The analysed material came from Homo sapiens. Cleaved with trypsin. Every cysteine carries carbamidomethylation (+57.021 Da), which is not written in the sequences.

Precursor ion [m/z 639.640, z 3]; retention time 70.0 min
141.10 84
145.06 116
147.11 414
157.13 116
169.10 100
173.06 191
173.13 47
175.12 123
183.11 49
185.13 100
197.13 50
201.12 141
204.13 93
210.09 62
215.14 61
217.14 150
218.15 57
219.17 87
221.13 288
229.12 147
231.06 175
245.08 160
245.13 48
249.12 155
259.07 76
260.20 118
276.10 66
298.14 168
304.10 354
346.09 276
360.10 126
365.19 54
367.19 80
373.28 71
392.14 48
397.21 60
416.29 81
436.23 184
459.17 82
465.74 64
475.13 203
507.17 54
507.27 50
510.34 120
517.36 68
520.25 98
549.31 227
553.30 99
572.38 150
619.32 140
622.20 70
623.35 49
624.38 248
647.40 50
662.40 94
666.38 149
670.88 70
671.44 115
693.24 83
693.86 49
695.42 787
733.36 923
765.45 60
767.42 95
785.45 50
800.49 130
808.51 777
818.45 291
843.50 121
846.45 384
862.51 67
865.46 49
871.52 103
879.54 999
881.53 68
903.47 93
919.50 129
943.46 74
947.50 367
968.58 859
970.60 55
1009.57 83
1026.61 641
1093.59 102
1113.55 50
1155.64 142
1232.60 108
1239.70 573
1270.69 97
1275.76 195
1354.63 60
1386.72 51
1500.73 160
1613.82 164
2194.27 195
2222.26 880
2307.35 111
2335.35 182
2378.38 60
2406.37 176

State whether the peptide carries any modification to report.
No, none to report.

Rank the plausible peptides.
{"DGMLDDDEFALANHLIK": 0.99}

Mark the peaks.
145.06 -> a2+, 147.11 -> y1+, 173.06 -> b2+, 260.20 -> y2+, 276.10 -> a3+, 304.10 -> b3+, 346.09 -> DDD internal, 360.10 -> DDE internal, 365.19 -> NHL internal, 373.28 -> y3+, 392.14 -> DEF internal, 436.23 -> LANH internal, 459.17 -> LDDD internal, 475.13 -> DDDE internal, 507.17 -> DDEF internal, 510.34 -> y4+, 624.38 -> y5+, 695.42 -> y6+, 808.51 -> y7+, 862.51 -> y8-NH3+, 879.54 -> y8+, 1009.57 -> y9-NH3+, 1026.61 -> y9+, 1155.64 -> y10+, 1270.69 -> y11+, 1500.73 -> y13+, 1613.82 -> y14+

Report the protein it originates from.
EH domain-containing protein 3 (EHD3, Q9NZN3), residues 493 to 509.

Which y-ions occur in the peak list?
y1, y2, y3, y4, y5, y6, y7, y8, y9, y10, y11, y13 and y14.

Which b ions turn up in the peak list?
b2 and b3.